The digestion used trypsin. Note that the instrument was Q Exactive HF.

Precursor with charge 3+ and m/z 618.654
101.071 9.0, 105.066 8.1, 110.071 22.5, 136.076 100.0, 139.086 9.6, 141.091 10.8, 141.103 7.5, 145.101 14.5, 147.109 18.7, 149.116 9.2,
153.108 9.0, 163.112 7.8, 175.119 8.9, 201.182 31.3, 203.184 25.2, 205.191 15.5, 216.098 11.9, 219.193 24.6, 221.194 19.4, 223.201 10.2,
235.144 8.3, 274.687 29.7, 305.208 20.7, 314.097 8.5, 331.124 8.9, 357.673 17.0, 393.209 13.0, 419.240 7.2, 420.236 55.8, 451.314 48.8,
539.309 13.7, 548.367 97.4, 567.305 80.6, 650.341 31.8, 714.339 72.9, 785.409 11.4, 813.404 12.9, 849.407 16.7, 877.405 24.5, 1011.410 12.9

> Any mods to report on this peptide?
Yes, record an iTRAQ 8-plex tag on the N-terminus, oxidation on M3 and an iTRAQ 8-plex tag on K10.

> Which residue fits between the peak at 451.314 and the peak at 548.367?
The separation is 97.053, consistent with proline (P) at residue mass 97.053.

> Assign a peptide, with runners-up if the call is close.
[+304.2054]-DFM[+15.9949]YVSQDPK[+304.2054] (prob. 0.99)

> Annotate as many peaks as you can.
451.314 y1 +K[+304.2054]
548.367 y2 +P
274.687 y2++
420.236 b1 +[+304.2054]-D
567.305 b2 +F
714.339 b3 +M[+15.9949]
877.405 b4 +Y
650.341 b3-CH4SO
813.404 b4-CH4SO
539.309 a2
849.407 a4
216.098 int SQ
331.124 int SQD
101.071 Q immonium
136.076 Y immonium
305.208 whole tag

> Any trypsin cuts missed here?
None were missed.

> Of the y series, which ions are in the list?
y1 and y2.

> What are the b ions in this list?
b1, b2, b3 and b4.